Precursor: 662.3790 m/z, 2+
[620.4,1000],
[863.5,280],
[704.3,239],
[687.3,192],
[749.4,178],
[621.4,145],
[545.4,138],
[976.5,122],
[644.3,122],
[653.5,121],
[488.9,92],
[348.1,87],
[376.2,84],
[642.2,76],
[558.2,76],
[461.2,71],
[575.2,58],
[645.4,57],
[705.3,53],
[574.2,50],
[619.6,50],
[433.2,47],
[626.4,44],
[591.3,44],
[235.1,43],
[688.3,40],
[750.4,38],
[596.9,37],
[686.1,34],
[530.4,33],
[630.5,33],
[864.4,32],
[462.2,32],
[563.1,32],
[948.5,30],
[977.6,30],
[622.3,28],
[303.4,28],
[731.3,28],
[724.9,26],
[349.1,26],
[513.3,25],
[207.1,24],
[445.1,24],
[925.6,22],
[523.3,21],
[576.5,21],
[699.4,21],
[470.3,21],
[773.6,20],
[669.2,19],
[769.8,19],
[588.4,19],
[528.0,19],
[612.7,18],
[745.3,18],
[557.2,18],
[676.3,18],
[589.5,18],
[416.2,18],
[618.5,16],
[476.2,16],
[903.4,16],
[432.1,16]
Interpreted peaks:
a2: 207.1
b2: 235.1
b3: 348.1
y1: 376.2
b4: 461.2
y6++: 488.9
y2: 523.3
y7++: 545.4
b5-H2O: 557.2
b5-NH3: 558.2
b5: 575.2
y3: 620.4
y3 isotope: 621.4
p-H2O++: 653.5
b6-NH3: 687.3
b6-NH3 isotope: 688.3
b6: 704.3
b6 isotope: 705.3
y4-H2O: 731.3
y4: 749.4
y4 isotope: 750.4
y5: 863.5
y5 isotope: 864.4
b8: 948.5
y6: 976.5
y6 isotope: 977.6
Top candidate: YAILNEPFK[TMT6plex] - 0.99
Monoisotopic mass: 1322.7437 Da; Cleavages seen: 7 of 8; Protein: Chromodomain-helicase-DNA-binding protein 4 (CHD4, Q14839); Residues: 1758-1766; Organism: Homo sapiens; Measured neutral mass: 1322.743 Da; Order not shown by the fragments: Y1-A2

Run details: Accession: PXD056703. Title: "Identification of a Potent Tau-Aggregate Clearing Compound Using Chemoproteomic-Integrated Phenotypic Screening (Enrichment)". In terms of species, the sample is from Homo sapiens. Sample details: strain: SH-SY5Y; material: cell lysate; extract: streptavidin enrichment of probe-labelled proteins. The enzyme used for digestion was trypsin. Precursors were fragmented using CID; instrument: Orbitrap Fusion Lumos. The fragment scans are low resolution (about ±0.5 m/z).